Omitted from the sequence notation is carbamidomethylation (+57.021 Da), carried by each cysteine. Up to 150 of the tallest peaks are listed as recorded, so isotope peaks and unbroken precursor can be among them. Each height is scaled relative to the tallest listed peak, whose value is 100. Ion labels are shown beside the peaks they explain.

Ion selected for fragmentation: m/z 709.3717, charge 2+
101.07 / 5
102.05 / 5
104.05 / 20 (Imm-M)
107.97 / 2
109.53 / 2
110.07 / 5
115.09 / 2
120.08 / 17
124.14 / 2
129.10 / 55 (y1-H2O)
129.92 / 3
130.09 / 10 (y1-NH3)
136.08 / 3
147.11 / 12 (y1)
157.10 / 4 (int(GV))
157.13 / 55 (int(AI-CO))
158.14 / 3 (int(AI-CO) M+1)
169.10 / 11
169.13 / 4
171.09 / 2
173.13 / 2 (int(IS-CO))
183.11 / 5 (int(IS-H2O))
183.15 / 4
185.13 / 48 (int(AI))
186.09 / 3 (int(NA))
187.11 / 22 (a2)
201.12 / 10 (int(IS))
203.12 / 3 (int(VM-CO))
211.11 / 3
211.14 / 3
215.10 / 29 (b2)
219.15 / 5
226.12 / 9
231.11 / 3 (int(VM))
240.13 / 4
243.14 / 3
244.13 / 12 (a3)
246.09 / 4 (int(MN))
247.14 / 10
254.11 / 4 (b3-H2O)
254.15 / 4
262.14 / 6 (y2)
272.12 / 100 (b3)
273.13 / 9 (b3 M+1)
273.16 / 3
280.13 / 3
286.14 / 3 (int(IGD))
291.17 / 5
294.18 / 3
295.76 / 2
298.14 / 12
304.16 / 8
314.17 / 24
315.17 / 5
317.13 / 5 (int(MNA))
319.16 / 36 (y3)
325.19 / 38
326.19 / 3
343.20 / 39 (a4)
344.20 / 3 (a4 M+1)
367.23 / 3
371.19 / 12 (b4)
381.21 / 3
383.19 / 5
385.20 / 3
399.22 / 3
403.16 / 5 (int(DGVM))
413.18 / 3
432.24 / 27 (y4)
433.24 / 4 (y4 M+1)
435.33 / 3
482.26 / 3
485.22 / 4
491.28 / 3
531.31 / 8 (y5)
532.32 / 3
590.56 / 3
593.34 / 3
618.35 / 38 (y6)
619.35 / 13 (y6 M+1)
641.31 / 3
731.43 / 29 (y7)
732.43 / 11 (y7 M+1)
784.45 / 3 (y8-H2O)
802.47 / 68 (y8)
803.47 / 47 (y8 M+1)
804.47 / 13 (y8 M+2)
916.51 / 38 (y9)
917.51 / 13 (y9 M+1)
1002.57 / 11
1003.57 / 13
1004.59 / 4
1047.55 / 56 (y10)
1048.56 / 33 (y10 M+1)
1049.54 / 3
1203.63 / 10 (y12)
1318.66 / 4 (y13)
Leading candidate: VDGVMNAISVIGDK [99%]
Formula: C60H104N16O21S
Matched intensity: 76%
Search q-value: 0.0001
Taxon: Helicobacter pylori
Neutral mass: 1416.729 Da
Stretches of unproven order: none

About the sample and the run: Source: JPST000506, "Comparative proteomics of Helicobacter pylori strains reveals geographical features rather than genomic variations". For digestion, trypsin was used.